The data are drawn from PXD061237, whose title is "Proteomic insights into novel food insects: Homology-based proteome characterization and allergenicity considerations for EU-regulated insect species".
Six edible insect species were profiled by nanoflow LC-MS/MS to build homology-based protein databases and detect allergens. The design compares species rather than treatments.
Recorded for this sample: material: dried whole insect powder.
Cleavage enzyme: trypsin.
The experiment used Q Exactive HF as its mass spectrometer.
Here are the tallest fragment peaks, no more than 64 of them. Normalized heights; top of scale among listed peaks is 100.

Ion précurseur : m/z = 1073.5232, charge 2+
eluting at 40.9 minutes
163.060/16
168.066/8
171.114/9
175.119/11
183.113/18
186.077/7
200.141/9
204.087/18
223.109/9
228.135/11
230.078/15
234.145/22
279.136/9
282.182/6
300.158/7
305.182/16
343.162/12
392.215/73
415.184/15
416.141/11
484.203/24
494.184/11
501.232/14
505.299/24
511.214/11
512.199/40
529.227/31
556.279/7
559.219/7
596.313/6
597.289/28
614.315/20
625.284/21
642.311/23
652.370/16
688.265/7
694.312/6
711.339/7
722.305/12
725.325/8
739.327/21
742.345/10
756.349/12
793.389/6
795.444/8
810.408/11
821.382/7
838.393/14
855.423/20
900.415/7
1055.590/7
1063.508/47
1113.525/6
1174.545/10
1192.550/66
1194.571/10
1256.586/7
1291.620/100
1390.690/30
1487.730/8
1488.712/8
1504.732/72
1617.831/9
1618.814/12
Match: LGEDNINVVEGNEQ(-17.03)FISASK
Estimated confidence: 0.40
Could also be: LGEDNINVVEGN(-17.03)EQFISASK [0.30]
Neutral mass: 2145.032 Da
Fragment ions (first sequence): {"171.114": "b2", "200.141": "internal-NI-CO", "228.135": "internal-NI", "230.078": "internal-DN", "234.145": "y2", "300.158": "b3", "305.182": "y3", "343.162": "internal-DNI", "392.215": "y4", "415.184": "b4", "416.141": "internal-GEDN", "501.232": "a5", "505.299": "y5", "511.214": "b5-H2O", "512.199": "b5-NH3", "529.227": "b5", "614.315": "a6", "625.284": "b6-NH3", "642.311": "b6", "652.370": "y6", "739.327": "b7-NH3", "756.349": "b7", "838.393": "b8-NH3", "855.423": "b8", "1063.508": "y10", "1174.545": "y11-H2O", "1192.550": "y11", "1291.620": "y12", "1390.690": "y13", "1504.732": "y14"}